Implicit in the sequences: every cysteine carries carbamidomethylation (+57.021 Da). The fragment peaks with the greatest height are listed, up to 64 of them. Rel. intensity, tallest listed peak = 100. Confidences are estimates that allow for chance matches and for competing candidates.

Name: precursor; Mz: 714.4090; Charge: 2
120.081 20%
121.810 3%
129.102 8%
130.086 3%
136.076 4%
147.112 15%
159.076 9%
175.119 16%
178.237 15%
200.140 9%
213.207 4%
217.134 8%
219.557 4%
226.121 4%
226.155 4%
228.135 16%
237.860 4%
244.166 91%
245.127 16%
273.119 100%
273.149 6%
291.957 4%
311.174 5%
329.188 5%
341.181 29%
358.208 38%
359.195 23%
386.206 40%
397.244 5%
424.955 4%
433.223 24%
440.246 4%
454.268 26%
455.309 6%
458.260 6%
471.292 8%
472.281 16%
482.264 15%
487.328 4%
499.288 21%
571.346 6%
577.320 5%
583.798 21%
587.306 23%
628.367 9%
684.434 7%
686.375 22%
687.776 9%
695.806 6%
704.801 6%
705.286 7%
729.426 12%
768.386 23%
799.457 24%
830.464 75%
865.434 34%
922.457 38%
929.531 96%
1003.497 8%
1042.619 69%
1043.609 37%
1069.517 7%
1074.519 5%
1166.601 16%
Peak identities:
273.119	b3
929.531	y9
244.166	y2
830.464	y8
1042.619	y10
386.206	b4
358.208	a4
341.181	y3-H2O
454.268	y4-H2O
359.195	y3
499.288	b5
245.127	a3
228.135	int NI
472.281	y4
147.112	y1
482.264	b5-NH3
729.426	y7
159.076	b2
200.140	int NI-CO
628.367	y6
471.292	a5
129.102	y1-H2O
571.346	y5
226.155	y2-H2O
130.086	y1-NH3
Candidates, best first:
#1 TGNILVTTGVLDPK, probability 0.99
Molecular formula: C63H110N16O21
Monoisotopic mass: 1426.8031 Da
Precursor mass error: +0.2 ppm
Matched intensity: 63%
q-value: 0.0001
Protein's organism: Trichoplusia ni
Residues the ladder does not order: T1-G2

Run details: The study's record names Spodoptera frugiperda and Trichoplusia ni. Experimental condition: strain: High Five; material: cells; extract: tryptic peptides, high pH reversed-phase prefractionated; method: MaxQuant Andromeda peak list, HCD FTMS. The peptides come from proteins digested with trypsin. These are deconvoluted peaks, so an ion of higher charge, the precursor included, can appear at its 1+ m/z.